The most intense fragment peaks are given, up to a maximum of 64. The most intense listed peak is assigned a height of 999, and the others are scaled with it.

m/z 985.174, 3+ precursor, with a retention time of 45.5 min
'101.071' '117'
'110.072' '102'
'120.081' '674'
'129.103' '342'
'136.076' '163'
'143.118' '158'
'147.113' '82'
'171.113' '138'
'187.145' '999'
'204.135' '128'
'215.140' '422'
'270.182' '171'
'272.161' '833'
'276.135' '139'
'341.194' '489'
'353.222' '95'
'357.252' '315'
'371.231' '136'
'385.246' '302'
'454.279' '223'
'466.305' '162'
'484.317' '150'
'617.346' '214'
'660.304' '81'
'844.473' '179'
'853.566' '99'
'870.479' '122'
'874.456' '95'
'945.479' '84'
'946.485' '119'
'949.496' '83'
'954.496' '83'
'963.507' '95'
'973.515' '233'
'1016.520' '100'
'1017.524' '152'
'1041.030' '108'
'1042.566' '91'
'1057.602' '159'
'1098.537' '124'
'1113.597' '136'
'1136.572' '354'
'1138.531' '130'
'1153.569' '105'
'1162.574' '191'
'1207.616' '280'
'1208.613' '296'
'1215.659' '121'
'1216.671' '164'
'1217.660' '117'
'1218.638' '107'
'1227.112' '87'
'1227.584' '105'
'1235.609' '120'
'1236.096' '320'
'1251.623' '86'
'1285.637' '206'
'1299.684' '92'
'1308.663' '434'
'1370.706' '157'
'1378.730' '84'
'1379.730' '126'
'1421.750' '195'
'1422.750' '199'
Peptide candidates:
1) TIGIVFQDSTLDNQLTAYENLYIHGK, probability 99%
Modifications: none | Elemental formula: C133H205N33O43 | Calculated monoisotopic mass: 2952.4869 Da | Explained intensity: 68% | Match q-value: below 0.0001 | Precursor neutral mass: 2952.500 Da
Marked peaks:
* 147.113 = y1
* 204.135 = y2
* 341.194 = y3
* 454.279 = y4
* 617.346 = y5
* 844.473 = y7
* 973.515 = y8
* 1136.572 = y9
* 1207.616 = y10
* 1308.663 = y11
* 1421.750 = y12
* 946.485 = y16++
* 1235.609 = y21++
* 215.140 = b2
* 272.161 = b3
* 385.246 = b4
* 484.317 = b5
* 129.103 = y1-H2O
* 466.305 = b5-H2O
* 187.145 = a2
* 357.252 = a4
* 143.118 = int. IG-CO
* 171.113 = int. IG
* 270.182 = int. GIV
* 276.135 = int. FQ
* 101.071 = immonium Q
* 110.072 = immonium H
* 120.081 = immonium F
* 136.076 = immonium Y
* 1208.613 = y10 13C
* 1422.750 = y12 13C

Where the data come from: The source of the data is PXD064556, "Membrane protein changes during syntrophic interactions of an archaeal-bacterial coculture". Organisms in this study: Nitratidesulfovibrio vulgaris str. Hildenborough and Methanococcus maripaludis S2. Experimental condition: treatment: monoculture; material: whole cells; medium: CCMA medium, anaerobic, 37 °C; time: stationary phase. Cleavage enzyme: trypsin. Recorded with HCD fragmentation (instrument: Orbitrap Exploris 480).